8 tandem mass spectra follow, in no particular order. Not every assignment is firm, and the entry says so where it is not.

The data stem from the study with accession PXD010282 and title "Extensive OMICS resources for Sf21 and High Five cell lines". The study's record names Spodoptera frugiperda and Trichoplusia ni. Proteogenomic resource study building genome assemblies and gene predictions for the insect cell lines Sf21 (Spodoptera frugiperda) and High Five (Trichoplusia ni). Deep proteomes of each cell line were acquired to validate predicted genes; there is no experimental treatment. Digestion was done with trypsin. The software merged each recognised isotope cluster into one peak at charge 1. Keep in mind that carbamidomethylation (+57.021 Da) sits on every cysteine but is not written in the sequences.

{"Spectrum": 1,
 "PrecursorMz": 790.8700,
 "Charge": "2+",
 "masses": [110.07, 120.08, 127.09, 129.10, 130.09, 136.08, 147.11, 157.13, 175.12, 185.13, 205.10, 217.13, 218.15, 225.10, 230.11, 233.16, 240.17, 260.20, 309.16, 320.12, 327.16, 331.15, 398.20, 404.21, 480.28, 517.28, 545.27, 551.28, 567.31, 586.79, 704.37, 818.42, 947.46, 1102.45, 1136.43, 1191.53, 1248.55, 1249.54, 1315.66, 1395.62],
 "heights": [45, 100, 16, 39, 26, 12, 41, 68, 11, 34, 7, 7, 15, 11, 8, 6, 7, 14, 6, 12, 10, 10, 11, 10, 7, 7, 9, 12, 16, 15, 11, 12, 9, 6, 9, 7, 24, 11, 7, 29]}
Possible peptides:
1. ALFGDEENHSGYLK via the M+1 peak | 0.90
PTMs: none | Formula: C70H102N18O24 | Cleavages seen: 10 of 13 | Observed mass: 1579.725 Da (M+1 peak)
Peak annotations:
ion	m/z
y1	147.11
y2	260.20
y4	480.28
y5	567.31
y6	704.37
y7	818.42
y8	947.46
y10	1191.53
y11	1248.55
y12	1395.62
b2	185.13
y1-H2O	129.10
y1-NH3	130.09
a2	157.13
internal FG	205.10
internal HS	225.10
internal FGD	320.12
imm H	110.07
imm F	120.08
imm Y	136.08

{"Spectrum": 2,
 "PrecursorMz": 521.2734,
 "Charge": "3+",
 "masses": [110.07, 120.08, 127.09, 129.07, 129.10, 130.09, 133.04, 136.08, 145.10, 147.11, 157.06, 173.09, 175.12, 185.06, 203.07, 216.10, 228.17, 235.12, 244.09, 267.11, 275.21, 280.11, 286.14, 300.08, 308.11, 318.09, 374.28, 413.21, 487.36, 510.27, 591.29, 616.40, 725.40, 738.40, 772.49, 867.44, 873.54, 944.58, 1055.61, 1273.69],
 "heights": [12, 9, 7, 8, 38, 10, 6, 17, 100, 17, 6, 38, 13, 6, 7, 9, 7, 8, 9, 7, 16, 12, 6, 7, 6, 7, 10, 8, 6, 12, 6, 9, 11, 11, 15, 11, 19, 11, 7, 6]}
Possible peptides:
1. TAN[+0.9840]SDQATGVEIVKK | 0.95
PTMs: deamidation on N3 | Formula: C65H112N18O26 | Cleavages seen: 9 of 14 | Observed mass: 1560.798 Da
Peak annotations:
ion	m/z
y1	147.11
y2	275.21
y3	374.28
y4	487.36
y5	616.40
y7	772.49
y8	873.54
y9	944.58
b2	173.09
y1-H2O	129.10
y1-NH3	130.09
y10-NH3	1055.61
a2	145.10
internal N[+0.9840]S-H2O	185.06
internal N[+0.9840]S	203.07
internal DQ-CO	216.10
internal VK	228.17
internal DQ	244.09
internal GVE	286.14
internal N[+0.9840]SD-H2O	300.08
internal N[+0.9840]SD	318.09

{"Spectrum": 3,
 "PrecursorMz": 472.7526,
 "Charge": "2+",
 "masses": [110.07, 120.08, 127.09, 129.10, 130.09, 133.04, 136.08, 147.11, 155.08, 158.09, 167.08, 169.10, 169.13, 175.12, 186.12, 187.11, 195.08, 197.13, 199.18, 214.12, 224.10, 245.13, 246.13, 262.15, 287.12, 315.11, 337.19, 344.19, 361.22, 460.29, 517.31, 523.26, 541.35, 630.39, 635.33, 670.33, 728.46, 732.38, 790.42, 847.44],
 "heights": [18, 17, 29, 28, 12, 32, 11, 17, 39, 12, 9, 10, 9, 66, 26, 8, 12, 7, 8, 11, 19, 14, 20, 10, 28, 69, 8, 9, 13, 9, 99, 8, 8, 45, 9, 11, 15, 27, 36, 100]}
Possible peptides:
1. PGCIGVVSR | 0.99
PTMs: only the fixed ones | Formula: C39H69N13O12S | Cleavages seen: 8 of 8 | Observed mass: 943.491 Da
Peak annotations:
ion	m/z
y1	175.12
y2	262.15
y3	361.22
y4	460.29
y5	517.31
y6	630.39
y7	790.42
y8	847.44
b2	155.08
b3	315.11
y1-NH3	158.09
y2-NH3	245.13
y3-NH3	344.19
a2	127.09
a3	287.12
internal VS-H2O	169.10
internal VS	187.11
imm C(cam)	133.04

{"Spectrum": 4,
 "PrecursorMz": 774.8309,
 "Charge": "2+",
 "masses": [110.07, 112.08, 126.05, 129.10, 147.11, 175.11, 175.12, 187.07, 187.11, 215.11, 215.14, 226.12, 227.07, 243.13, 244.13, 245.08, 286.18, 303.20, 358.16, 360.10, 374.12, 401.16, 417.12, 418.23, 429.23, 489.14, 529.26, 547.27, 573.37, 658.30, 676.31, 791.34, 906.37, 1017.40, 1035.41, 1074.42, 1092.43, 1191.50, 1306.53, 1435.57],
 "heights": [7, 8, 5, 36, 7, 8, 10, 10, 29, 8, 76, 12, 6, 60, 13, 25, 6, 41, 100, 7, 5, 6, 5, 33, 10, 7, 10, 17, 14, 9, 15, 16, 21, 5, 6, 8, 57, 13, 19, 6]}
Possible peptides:
1. IEDVGEDDEEDK[+27.9949]K | 0.90
PTMs: formylation on K12 | Formula: C62H97N15O31 | Cleavages seen: 12 of 12 | Observed mass: 1547.647 Da
Peak annotations:
ion	m/z
y1	147.11
y2	303.20
y3	418.23
y4	547.27
y5	676.31
y6	791.34
y7	906.37
y8	1035.41
y9	1092.43
y10	1191.50
y11	1306.53
y12	1435.57
b2	243.13
b3	358.16
y1-H2O	129.10
y2-NH3	286.18
y4-H2O	529.26
y5-H2O	658.30
y8-H2O	1017.40
y9-H2O	1074.42
a2	215.14
internal GE	187.07
internal ED-H2O	227.07
internal ED	245.08
internal EDD	360.10
internal DEE	374.12
internal EDK[+27.9949]	401.16
internal GEDD	417.12
internal EDDE	489.14

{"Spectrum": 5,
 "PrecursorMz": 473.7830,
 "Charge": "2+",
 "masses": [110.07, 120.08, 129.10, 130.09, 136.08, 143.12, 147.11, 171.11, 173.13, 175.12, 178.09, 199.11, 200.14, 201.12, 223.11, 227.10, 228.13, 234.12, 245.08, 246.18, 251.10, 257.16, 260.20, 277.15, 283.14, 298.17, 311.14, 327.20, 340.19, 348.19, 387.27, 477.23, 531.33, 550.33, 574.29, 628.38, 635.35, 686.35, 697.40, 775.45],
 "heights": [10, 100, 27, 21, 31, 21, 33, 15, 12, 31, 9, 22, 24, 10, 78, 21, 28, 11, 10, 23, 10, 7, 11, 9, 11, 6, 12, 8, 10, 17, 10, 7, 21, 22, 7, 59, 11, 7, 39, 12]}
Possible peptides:
1. PELYAIIK | 0.99
PTMs: none | Formula: C46H75N9O12 | Cleavages seen: 5 of 7 | Observed mass: 945.551 Da
Peak annotations:
ion	m/z
y1	147.11
y2	260.20
b2	227.10
b3	340.19
b5	574.29
y1-H2O	129.10
y1-NH3	130.09
a2	199.11
imm Y	136.08

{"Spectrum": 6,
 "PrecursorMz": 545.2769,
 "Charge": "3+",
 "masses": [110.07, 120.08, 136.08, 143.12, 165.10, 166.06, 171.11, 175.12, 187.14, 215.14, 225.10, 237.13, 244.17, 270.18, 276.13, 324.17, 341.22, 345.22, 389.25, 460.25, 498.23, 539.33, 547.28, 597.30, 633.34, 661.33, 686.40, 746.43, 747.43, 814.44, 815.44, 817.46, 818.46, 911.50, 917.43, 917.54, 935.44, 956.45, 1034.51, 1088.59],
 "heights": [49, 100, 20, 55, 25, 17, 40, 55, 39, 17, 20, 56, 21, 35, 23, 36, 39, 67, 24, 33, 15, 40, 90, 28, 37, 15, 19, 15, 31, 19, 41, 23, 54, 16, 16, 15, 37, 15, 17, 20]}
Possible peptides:
1. SSVSHVFETLSN[+0.9840]GLR | 0.90
PTMs: deamidation on N12 | Formula: C70H112N20O25 | Cleavages seen: 6 of 14 | Observed mass: 1632.809 Da
Peak annotations:
ion	m/z
y1	175.12
y3	345.22
y4	460.25
y5	547.28
b5	498.23
b6	597.30
b9-H2O	956.45
internal VSH	324.17
imm H	110.07
imm F	120.08

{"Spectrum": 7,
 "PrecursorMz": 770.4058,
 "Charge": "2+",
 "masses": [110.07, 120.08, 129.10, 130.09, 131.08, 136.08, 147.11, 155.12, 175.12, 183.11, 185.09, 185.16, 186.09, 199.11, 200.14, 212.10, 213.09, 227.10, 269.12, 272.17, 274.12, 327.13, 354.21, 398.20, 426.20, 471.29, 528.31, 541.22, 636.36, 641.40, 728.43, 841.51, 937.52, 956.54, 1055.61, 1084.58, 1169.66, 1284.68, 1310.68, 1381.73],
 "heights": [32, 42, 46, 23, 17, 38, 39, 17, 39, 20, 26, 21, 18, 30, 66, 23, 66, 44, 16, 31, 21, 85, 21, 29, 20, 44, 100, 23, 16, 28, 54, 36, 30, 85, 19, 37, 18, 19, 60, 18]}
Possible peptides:
1. N[+0.9840]IPEFSTLINHPR via the M+1 peak | 0.80
2. NIPEFSTLINHPR via the M+2 peak | 0.10
The 1 Da shift has two readings: isotope or deamidation.
Observed mass: 1538.797 Da (M+1 peak)
Peak annotations (best match):
ion	m/z
y1	175.12
y2	272.17
y5	636.36
y8	937.52
y9	1084.58
y11	1310.68
imm H	110.07
imm F	120.08

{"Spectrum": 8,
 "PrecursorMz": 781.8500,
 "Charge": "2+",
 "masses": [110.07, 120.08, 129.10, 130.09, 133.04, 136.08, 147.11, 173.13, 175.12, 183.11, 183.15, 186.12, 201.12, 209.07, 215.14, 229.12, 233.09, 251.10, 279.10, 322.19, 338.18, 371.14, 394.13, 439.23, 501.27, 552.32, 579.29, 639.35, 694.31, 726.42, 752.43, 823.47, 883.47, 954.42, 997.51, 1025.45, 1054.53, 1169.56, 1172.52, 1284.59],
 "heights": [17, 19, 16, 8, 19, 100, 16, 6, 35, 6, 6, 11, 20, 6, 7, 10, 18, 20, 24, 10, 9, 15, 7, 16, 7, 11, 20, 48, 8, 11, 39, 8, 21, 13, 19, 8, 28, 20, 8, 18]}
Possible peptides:
1. YDDN[+0.9840]GNMLSLTYR | 0.85
PTMs: deamidation on N4 | Formula: C66H99N17O25S | Cleavages seen: 11 of 12 | Observed mass: 1561.685 Da
Peak annotations:
ion	m/z
y1	175.12
y2	338.18
y3	439.23
y4	552.32
y5	639.35
y6	752.43
y7	883.47
y8	997.51
y9	1054.53
y10	1169.56
y11	1284.59
b2	279.10
b3	394.13
a2	251.10
internal LS-CO	173.13
internal LS-H2O	183.11
internal LS	201.12
internal LT	215.14
imm Y	136.08